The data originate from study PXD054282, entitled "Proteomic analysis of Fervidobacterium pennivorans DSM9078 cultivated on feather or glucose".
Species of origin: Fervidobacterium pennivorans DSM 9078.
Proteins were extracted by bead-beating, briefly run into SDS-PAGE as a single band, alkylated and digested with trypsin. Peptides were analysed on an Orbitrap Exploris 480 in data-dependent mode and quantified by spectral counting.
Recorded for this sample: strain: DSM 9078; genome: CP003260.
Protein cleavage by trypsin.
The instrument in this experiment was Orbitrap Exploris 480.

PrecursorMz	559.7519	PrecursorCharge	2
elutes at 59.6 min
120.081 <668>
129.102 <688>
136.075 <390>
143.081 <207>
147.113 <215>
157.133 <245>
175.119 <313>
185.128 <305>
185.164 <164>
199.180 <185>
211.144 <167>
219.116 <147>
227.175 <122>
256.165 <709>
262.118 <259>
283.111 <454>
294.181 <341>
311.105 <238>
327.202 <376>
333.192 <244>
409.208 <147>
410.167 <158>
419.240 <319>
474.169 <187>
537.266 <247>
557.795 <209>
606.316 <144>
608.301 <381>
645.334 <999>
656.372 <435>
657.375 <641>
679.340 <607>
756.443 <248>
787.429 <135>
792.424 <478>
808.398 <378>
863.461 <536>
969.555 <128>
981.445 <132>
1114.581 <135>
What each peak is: 645.334 = y5+; 120.081 = imm(F); 283.111 = a2+; 136.075 = imm(Y); 808.398 = y6+; 419.240 = y3+; 175.119 = y1+; 311.105 = b2+; 474.169 = b3+; 410.167 = b3-CH4SO+
Best match: M[Oxidation]YYPEPFR
ID confidence: very high
Modified residues: oxidation on M1 | Precursor mass error: -0.9 ppm | Share of listed intensity explained: 31% | Cleavages seen: 4 of 7 | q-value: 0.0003 | Protein's organism: Fervidobacterium pennivorans | Precursor neutral mass: 1117.489 Da | Order taken from the database: M1-Y2, P4-E5, P6-F7
Another precursor seems to contribute: AAIALAAGADFK (2+, m/z 559.81): 143.081 = b2+; 147.113 = y1+; 256.165 = b3+; 294.181 = y2+; 327.202 = b4+; 409.208 = y3+; 537.266 = y5+; 608.301 = y6+; 679.340 = y7+; 792.424 = y8+; 863.461 = y9+